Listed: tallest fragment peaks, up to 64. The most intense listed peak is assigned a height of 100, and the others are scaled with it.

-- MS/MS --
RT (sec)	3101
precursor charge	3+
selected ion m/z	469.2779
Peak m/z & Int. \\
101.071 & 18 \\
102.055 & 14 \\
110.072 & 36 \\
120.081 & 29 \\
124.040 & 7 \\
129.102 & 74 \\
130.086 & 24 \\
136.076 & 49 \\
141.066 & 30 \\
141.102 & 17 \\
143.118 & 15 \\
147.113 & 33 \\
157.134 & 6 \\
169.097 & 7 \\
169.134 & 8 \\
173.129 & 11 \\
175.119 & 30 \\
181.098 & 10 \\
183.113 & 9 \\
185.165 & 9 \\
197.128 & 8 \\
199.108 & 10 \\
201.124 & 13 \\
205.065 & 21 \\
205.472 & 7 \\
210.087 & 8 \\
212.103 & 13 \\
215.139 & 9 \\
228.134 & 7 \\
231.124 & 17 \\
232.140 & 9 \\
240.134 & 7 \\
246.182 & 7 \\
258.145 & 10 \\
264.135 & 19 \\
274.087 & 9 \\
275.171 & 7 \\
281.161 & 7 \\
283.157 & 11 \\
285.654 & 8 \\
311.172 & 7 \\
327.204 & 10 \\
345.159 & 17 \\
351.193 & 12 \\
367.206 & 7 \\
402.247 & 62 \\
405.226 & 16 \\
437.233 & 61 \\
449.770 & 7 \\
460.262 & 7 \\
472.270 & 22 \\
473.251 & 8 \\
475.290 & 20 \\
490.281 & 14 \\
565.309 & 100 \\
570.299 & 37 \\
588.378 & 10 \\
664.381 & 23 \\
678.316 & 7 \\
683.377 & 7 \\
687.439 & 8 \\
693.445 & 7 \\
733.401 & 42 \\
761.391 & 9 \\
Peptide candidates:
1. ELKHPNVISLQK: 99%
Modifications: none
Formula: C63H108N18O18
Monoisotopic mass: 1404.8089 Da
Explained intensity: 26%
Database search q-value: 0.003
Organism: Homo sapiens
Neutral mass: 1404.812 Da
Residues whose order the peaks leave open: E1-H4, P5-N6, S9-L10
Peak labels: {"101.071": "imm. Q", "102.055": "a1", "110.072": "imm. H", "129.102": "y1-H2O", "130.086": "y1-NH3", "147.113": "y1", "215.139": "a2", "258.145": "y2-NH3", "275.171": "y2", "351.193": "b6-H2O++", "449.770": "y8++", "475.290": "y4", "490.281": "b4-H2O", "588.378": "y5", "687.439": "y6"}

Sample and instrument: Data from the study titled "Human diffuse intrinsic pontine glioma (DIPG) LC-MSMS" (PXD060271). The sample was prepared from Homo sapiens. Digestion: trypsin. The measurements used Q Exactive HF as the mass spectrometer and HCD for fragmentation.